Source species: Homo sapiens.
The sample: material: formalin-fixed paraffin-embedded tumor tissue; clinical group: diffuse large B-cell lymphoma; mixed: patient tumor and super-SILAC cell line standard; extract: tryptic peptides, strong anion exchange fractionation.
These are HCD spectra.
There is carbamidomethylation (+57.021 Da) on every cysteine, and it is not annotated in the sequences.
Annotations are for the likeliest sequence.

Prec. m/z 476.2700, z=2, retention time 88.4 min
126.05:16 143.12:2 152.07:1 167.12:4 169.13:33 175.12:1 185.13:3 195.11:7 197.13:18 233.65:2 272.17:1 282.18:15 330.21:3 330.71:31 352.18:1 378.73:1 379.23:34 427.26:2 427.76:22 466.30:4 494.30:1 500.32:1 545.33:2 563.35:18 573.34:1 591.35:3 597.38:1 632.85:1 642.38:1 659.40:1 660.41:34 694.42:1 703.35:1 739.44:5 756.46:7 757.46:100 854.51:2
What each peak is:
- y1+, 175.12
- y2+, 272.17
- b2+, 195.11
- a2+, 167.12
Rank 1: PPPPPPPPR (prob. 0.90)
Elemental formula: C46H70N12O10
Precursor mass error: -8.8 ppm
Explained intensity: 4%
Backbone bonds with an ion: 3 of 8
Precursor neutral mass: 950.525 Da